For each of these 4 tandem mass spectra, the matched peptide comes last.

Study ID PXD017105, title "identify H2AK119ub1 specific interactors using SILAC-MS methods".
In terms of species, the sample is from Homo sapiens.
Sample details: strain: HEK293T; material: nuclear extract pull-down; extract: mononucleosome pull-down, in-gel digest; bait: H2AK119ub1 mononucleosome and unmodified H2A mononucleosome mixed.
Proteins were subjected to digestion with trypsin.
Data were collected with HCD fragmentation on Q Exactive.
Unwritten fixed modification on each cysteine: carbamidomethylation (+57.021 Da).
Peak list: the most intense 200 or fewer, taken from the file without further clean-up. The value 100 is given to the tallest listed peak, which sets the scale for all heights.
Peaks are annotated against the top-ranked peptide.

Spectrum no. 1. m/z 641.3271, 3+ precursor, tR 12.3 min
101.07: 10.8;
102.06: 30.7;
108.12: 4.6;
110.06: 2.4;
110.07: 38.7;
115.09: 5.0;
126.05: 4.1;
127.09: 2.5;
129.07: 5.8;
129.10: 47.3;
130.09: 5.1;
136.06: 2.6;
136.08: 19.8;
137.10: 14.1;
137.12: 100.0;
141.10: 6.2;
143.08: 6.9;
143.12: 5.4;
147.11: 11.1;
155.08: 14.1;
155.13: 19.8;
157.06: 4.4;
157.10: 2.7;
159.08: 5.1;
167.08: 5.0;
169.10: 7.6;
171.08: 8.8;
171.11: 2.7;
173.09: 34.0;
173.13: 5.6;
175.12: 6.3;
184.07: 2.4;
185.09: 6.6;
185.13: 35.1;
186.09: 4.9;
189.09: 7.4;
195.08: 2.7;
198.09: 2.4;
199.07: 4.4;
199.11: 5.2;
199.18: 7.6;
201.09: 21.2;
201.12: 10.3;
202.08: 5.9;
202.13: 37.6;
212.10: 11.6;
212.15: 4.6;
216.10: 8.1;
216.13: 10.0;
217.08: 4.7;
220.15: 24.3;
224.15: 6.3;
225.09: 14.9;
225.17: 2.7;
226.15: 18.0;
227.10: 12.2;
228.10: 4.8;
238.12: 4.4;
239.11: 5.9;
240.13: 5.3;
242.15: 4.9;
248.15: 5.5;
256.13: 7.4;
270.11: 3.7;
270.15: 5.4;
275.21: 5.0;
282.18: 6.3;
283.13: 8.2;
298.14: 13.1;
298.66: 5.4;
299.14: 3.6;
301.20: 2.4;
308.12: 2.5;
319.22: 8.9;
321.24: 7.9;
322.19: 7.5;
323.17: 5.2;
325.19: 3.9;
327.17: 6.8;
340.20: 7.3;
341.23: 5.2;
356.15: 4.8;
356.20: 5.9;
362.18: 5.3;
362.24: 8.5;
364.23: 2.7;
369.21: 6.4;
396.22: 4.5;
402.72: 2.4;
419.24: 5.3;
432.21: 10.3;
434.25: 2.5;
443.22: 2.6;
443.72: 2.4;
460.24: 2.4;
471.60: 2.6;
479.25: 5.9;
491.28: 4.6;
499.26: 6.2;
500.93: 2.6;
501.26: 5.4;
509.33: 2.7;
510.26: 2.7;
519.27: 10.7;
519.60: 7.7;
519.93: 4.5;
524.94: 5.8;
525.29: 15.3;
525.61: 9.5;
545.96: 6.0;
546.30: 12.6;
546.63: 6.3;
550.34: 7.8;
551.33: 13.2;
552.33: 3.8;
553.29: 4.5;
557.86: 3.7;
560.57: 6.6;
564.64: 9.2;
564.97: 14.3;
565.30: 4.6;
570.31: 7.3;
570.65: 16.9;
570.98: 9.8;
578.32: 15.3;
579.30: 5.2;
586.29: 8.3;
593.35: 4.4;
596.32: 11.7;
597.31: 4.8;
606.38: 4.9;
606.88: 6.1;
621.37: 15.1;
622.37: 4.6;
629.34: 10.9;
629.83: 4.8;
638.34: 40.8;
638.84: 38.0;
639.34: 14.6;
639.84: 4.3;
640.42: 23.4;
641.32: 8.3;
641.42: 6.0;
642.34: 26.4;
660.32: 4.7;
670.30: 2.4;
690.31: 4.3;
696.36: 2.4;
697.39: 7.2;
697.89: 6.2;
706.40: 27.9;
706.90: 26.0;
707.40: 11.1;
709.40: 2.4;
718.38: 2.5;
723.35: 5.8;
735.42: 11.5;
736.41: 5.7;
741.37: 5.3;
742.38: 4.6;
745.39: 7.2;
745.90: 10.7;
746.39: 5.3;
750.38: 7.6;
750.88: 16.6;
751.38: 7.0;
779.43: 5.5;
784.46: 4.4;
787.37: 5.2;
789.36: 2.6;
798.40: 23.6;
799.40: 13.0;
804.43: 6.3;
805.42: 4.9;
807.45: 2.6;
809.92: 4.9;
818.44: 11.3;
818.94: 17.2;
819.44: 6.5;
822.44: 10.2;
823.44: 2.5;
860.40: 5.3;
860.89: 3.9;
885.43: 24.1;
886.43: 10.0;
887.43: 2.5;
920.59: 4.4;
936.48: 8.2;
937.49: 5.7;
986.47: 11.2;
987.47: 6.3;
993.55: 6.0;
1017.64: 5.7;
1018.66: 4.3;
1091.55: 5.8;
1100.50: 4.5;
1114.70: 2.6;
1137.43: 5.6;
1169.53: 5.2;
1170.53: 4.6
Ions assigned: 147.11 = y1, 275.21 = y2, 362.24 = y3, 491.28 = y4, 578.32 = y5, 741.37 = y6, 798.40 = y7, 885.43 = y8, 443.22 = y8 2+, 986.47 = y9, 1100.50 = y10, 226.15 = b2, 340.20 = b3, 550.34 = b5, 621.37 = b6, 735.42 = b7, 822.44 = b8, 936.48 = b9, 519.27 = b10 2+, 129.10 = y1-H2O, 130.09 = y1-NH3, 362.18 = y6-H2O 2+, 1169.53 = y11-H2O, 322.19 = b3-H2O, 323.17 = b3-NH3, 419.24 = b4-H2O, 718.38 = b7-NH3, 804.43 = b8-H2O, 805.42 = b8-NH3, 402.72 = b8-H2O 2+, 460.24 = b9-NH3 2+, 510.26 = b10-H2O 2+, 641.32 = precursor 3+, 102.06 = imm. E, 136.08 = imm. Y, 443.72 = y8 2+ isotope, 799.40 = y7 isotope, 886.43 = y8 isotope, 937.49 = b9 isotope, 987.47 = y9 isotope, 1170.53 = y11-H2O isotope
Putative IDs: {"KPNPLANSNTSGYSESKK": "99%"}

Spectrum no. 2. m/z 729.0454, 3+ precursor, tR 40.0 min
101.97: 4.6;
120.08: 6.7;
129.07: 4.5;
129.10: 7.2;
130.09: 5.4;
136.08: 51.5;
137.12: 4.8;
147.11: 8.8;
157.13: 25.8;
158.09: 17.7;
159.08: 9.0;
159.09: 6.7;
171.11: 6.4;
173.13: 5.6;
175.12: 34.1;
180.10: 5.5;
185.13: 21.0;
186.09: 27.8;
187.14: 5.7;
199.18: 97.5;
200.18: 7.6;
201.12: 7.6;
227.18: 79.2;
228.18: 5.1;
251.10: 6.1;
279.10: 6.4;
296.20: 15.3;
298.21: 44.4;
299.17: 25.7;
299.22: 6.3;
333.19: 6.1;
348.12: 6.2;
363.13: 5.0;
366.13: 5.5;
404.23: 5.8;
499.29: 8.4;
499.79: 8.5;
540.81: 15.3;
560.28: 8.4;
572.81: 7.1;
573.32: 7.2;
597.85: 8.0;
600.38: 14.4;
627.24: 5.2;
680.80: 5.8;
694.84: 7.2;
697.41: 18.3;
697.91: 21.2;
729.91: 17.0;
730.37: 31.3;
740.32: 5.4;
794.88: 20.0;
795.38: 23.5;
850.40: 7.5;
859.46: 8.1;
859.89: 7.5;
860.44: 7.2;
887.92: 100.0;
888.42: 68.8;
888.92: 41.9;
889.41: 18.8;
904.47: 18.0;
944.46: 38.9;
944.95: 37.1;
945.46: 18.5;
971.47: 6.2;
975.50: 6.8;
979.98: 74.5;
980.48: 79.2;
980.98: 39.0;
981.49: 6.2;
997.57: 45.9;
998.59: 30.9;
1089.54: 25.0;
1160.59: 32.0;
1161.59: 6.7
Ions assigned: 175.12 = y1, 859.46 = y7, 694.84 = y12 2+, 794.88 = y14 2+, 887.92 = y16 2+, 944.46 = y17 2+, 979.98 = y18 2+, 227.18 = b2, 298.21 = b3, 158.09 = y1-NH3, 850.40 = y15-H2O 2+, 971.47 = y18-NH3 2+, 199.18 = a2, 157.13 = internal IA-CO, 159.08 = internal AS, 171.11 = internal IG, 185.13 = internal IA, 186.09 = internal AN, 200.18 = a2 isotope, 228.18 = b2 isotope, 299.22 = b3 isotope, 795.38 = y14 2+ isotope, 888.42 = y16 2+ isotope, 888.92 = y16 2+ 2nd isotope, 980.48 = y18 2+ isotope, 980.98 = y18 2+ 2nd isotope, 981.49 = y18 2+ 3rd isotope
Putative IDs: {"LIAIGEEASAQQDTANELRR": "90%"}

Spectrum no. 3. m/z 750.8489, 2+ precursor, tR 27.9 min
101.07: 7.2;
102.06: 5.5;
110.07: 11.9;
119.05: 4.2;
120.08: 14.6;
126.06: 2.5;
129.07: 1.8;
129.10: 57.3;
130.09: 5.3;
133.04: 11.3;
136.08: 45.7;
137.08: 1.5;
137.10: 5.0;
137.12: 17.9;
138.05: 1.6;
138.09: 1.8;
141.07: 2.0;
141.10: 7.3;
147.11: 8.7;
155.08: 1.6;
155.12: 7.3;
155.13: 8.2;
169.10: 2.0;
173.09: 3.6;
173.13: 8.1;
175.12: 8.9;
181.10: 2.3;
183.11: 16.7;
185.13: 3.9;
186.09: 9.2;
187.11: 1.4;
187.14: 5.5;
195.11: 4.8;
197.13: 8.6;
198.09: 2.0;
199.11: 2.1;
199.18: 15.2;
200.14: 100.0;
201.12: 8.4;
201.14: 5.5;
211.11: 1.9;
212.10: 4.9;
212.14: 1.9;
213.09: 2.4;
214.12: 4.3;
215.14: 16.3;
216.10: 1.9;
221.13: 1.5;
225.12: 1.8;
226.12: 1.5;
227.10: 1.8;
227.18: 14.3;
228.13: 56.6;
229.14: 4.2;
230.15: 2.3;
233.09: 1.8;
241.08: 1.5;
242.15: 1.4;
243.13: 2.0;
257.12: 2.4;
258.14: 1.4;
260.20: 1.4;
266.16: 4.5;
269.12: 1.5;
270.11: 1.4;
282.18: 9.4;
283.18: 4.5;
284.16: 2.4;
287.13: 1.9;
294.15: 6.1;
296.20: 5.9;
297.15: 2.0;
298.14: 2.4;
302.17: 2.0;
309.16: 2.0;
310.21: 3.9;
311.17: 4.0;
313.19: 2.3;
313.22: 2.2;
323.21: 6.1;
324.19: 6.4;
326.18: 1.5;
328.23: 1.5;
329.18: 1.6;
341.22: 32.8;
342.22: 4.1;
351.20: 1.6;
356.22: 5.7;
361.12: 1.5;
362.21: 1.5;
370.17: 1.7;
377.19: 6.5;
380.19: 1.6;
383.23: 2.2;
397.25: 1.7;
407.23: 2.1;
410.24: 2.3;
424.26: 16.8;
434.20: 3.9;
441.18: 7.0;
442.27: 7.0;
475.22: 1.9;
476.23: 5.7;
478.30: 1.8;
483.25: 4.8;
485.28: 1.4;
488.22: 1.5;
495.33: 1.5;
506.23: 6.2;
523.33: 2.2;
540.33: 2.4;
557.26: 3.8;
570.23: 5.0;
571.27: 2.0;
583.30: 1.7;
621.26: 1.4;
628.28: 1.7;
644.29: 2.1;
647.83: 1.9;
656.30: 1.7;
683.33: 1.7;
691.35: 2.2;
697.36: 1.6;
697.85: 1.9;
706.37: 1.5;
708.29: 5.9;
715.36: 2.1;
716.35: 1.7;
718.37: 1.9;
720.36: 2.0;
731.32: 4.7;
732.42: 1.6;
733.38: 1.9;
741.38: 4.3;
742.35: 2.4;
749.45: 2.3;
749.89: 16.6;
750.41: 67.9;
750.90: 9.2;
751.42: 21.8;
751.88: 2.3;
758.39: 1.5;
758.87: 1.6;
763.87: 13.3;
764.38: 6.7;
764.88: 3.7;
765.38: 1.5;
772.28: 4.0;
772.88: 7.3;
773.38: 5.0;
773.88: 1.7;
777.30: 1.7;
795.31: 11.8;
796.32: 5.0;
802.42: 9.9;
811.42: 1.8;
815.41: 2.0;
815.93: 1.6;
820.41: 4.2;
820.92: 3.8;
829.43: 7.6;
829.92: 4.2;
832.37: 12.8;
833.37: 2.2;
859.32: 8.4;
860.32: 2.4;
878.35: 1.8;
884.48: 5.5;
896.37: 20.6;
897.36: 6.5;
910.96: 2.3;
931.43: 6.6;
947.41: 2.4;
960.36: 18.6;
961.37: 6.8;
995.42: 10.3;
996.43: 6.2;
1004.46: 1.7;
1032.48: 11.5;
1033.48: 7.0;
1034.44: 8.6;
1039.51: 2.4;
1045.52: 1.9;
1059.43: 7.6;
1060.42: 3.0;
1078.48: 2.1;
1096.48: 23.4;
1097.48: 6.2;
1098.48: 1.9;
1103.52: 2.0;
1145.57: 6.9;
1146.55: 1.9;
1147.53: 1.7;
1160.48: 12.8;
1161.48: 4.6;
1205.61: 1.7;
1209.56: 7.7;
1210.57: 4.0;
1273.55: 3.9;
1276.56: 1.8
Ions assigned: 147.11 = y1, 294.15 = y2, 441.18 = y3, 570.23 = y4, 772.28 = y6, 859.32 = y7, 960.36 = y8, 1059.43 = y9, 1160.48 = y10, 1273.55 = y11, 228.13 = b2, 341.22 = b3, 129.10 = y1-H2O, 130.09 = y1-NH3, 230.15 = y2-CH4SO, 377.19 = y3-CH4SO, 506.23 = y4-CH4SO, 621.26 = y5-CH4SO, 708.29 = y6-CH4SO, 795.31 = y7-CH4SO, 896.37 = y8-CH4SO, 1096.48 = y10-CH4SO, 1209.56 = y11-CH4SO, 628.28 = y11-H2O 2+, 211.11 = b2-NH3, 323.21 = b3-H2O, 324.19 = b3-NH3, 424.26 = b4-H2O, 523.33 = b5-H2O, 200.14 = a2, 313.22 = a3, 302.17 = internal TVT, 102.06 = imm. E, 201.14 = a2 isotope, 229.14 = b2 isotope, 342.22 = b3 isotope, 796.32 = y7-CH4SO isotope, 860.32 = y7 isotope, 897.36 = y8-CH4SO isotope, 961.37 = y8 isotope, 1097.48 = y10-CH4SO isotope, 1098.48 = y10-CH4SO 2nd isotope, 1161.48 = y10 isotope, 1210.57 = y11-CH4SO isotope
Putative IDs: {"NLLTVTSSDEM(+15.99)M(+15.99)K": "99%"}

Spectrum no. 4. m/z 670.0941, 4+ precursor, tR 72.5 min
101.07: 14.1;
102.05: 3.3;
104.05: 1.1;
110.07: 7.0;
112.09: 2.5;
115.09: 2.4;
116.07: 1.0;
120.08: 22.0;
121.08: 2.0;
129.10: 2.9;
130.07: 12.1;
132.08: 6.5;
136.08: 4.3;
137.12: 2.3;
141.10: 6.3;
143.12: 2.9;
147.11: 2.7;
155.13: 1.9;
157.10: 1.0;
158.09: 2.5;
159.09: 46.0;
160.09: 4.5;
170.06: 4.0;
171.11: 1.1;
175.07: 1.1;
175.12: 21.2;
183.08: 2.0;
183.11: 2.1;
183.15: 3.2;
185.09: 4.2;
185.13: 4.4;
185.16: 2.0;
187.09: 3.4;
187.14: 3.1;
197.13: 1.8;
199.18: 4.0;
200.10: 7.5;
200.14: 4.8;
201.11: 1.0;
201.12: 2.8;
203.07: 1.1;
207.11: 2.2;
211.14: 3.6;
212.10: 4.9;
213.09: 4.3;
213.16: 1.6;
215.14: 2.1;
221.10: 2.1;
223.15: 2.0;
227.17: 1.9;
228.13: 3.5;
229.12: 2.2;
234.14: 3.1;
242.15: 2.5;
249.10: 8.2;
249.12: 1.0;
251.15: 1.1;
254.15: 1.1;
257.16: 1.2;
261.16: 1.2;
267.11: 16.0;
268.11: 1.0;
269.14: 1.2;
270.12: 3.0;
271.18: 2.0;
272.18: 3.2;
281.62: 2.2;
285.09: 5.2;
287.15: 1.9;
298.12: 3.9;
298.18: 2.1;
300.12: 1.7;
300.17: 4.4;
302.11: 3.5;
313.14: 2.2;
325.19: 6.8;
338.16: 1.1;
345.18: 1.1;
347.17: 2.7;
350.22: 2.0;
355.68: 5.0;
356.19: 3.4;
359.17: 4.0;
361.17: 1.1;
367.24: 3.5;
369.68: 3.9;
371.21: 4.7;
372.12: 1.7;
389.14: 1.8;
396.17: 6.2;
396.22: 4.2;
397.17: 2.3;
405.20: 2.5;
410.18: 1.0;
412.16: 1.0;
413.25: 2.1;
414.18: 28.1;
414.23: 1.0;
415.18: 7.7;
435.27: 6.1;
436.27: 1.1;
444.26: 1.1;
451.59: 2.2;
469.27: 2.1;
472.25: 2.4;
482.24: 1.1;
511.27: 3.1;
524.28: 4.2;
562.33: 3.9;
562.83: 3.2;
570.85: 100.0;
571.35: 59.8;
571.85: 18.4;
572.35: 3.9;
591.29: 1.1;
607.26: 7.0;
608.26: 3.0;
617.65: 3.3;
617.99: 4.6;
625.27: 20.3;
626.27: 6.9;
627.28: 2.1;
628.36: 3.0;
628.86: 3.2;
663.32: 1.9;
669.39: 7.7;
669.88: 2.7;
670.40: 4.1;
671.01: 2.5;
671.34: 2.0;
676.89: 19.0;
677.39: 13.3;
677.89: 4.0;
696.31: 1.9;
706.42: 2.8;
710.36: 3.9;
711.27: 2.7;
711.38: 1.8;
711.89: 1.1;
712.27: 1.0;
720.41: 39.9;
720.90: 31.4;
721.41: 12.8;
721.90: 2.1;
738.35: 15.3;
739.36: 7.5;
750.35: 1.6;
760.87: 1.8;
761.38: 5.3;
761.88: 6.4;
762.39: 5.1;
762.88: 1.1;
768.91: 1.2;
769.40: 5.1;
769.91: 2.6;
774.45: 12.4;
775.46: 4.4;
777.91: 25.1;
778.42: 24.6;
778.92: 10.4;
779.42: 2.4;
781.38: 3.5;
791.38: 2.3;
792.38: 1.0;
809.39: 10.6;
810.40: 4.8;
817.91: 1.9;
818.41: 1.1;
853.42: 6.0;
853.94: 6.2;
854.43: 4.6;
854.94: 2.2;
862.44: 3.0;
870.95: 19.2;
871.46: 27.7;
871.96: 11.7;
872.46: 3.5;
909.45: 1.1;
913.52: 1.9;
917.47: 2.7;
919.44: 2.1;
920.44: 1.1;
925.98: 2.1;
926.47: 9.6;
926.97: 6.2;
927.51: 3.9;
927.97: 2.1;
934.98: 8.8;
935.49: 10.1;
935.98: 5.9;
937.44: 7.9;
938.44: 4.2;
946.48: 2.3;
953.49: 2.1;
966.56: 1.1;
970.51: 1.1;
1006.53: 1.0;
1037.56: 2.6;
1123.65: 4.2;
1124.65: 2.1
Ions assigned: 175.12 = y1, 435.27 = y3, 774.45 = y6, 570.85 = y9 2+, 628.36 = y10 2+, 676.89 = y11 2+, 451.59 = y11 3+, 720.41 = y12 2+, 777.91 = y13 2+, 870.95 = y14 2+, 934.98 = y15 2+, 970.51 = y16 2+, 267.11 = b2, 414.18 = b3, 625.27 = b5, 313.14 = b5 2+, 738.35 = b6, 369.68 = b6 2+, 809.39 = b7, 405.20 = b7 2+, 937.44 = b8, 158.09 = y1-NH3, 271.18 = y2-NH3, 913.52 = y7-NH3, 1123.65 = y9-NH3, 562.33 = y9-NH3 2+, 711.89 = y12-NH3 2+, 768.91 = y13-H2O 2+, 769.40 = y13-NH3 2+, 862.44 = y14-NH3 2+, 925.98 = y15-H2O 2+, 926.47 = y15-NH3 2+, 249.10 = b2-H2O, 396.17 = b3-H2O, 607.26 = b5-H2O, 361.17 = b6-NH3 2+, 791.38 = b7-H2O, 919.44 = b8-H2O, 102.05 = a1, 710.36 = a6, 909.45 = a8, 157.10 = internal SP-CO, 175.07 = internal DS-CO, 183.15 = internal PL-CO, 185.09 = internal SP, 185.13 = internal LA, 200.10 = internal AQ, 200.14 = internal NL-CO, 203.07 = internal DS, 211.14 = internal PL, 212.10 = internal PN, 213.09 = internal PD, 228.13 = internal NL, 261.16 = internal FL, 300.12 = internal DSP, 302.11 = internal WD, 325.19 = internal PNL, 359.17 = internal FPN, 389.14 = internal WDS, 396.22 = internal PNLA, 397.17 = internal SPDP, 472.25 = internal FPNL, 524.28 = internal PNLAQ, 706.42 = internal PLRPLE, 101.07 = imm. Q, 110.07 = imm. H, 112.09 = imm. R-NH3, 120.08 = imm. F, 159.09 = imm. W, 121.08 = imm. F isotope, 160.09 = imm. W isotope, 201.11 = internal AQ isotope, 268.11 = b2 isotope, 415.18 = b3 isotope, 436.27 = y3 isotope, 562.83 = y9-NH3 2+ isotope, 571.35 = y9 2+ isotope, 571.85 = y9 2+ 2nd isotope, 572.35 = y9 2+ 3rd isotope, 608.26 = b5-H2O isotope, 626.27 = b5 isotope, 628.86 = y10 2+ isotope, 677.39 = y11 2+ isotope, 677.89 = y11 2+ 2nd isotope, 739.36 = b6 isotope, 775.46 = y6 isotope, 778.42 = y13 2+ isotope, 778.92 = y13 2+ 2nd isotope, 779.42 = y13 2+ 3rd isotope, 810.40 = b7 isotope, 871.46 = y14 2+ isotope, 871.96 = y14 2+ 2nd isotope, 872.46 = y14 2+ 3rd isotope, 926.97 = y15-NH3 2+ isotope, 935.49 = y15 2+ isotope, 935.98 = y15 2+ 2nd isotope, 1124.65 = y9-NH3 isotope
Putative IDs: {"EHFPNLAQWDSPDPLRPLEFLR": "99%"}